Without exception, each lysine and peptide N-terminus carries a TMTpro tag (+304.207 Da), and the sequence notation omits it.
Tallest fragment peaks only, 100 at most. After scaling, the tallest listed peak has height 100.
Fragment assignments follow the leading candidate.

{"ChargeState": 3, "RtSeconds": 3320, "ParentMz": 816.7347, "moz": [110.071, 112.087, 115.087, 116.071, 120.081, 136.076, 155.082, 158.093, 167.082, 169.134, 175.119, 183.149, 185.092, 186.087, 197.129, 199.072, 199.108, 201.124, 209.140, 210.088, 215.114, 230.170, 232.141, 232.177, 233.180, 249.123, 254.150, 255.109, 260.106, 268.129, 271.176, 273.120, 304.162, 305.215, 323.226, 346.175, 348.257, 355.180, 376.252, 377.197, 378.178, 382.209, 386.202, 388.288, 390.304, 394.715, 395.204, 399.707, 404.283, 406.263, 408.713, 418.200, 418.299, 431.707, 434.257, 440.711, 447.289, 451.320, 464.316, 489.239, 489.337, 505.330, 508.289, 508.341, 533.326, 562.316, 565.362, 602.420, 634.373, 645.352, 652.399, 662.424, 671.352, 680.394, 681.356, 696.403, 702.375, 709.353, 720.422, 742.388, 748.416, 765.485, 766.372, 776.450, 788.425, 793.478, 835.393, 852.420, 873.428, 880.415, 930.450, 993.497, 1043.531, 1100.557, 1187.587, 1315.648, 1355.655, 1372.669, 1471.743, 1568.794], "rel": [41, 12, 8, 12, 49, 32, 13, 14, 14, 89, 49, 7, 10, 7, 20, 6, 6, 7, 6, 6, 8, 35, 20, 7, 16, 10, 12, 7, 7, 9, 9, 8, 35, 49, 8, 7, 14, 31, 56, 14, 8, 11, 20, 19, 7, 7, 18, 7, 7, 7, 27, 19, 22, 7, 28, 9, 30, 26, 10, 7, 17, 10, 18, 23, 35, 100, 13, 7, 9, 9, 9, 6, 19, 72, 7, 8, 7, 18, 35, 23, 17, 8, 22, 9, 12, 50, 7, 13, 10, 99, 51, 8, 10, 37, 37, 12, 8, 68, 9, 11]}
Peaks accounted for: Imm-R-NH3 at 112.087 | Imm-Y at 136.076 | y1-NH3 at 158.093 | y1 at 175.119 | y2-NH3 at 215.114 | y2 at 232.141 | int(PVG) at 254.150 | int(GQS-H2O) at 255.109 | int(GMA) at 260.106 | int(GQS) at 273.120 | intact tag at 305.215 | a1 at 348.257 | b1 at 376.252 | y3-H2O at 377.197 | y3-NH3 at 378.178 | int(PVGQ) at 382.209 | int(QSGL) at 386.202 | y3 at 395.204 | b2 at 447.289 | y4 at 508.289 | b3 at 562.316 | b4-CH4SO at 645.352 | y5 at 671.352 | a4 at 681.356 | b5-CH4SO at 702.375 | b4 at 709.353 | y6 at 742.388 | b5 at 766.372 | a6 at 852.420 | y7 at 873.428 | b6 at 880.415 | y8 at 930.450 | y9 at 1043.531 | y10 at 1100.557 | y11 at 1187.587 | y12 at 1315.648 | y13 at 1372.669 | y14 at 1471.743 | y15 at 1568.794
ID: AADM(ox)GNPVGQSGLGMAYLYGR (confidence 99%)
Elemental formula: C99[13C]7H167N27[15N]2O33S2
Calculated monoisotopic mass: 2447.1898 Da
Matched intensity: 48%
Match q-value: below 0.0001
Protein's organism: Homo sapiens

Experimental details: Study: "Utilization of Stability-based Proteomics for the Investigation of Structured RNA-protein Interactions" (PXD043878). Source organism: Homo sapiens. Sample details: strain: LNCaP; material: nuclear lysate. The protease here was trypsin. Mass spectrometer: Orbitrap Exploris 480. Fragmentation method: HCD.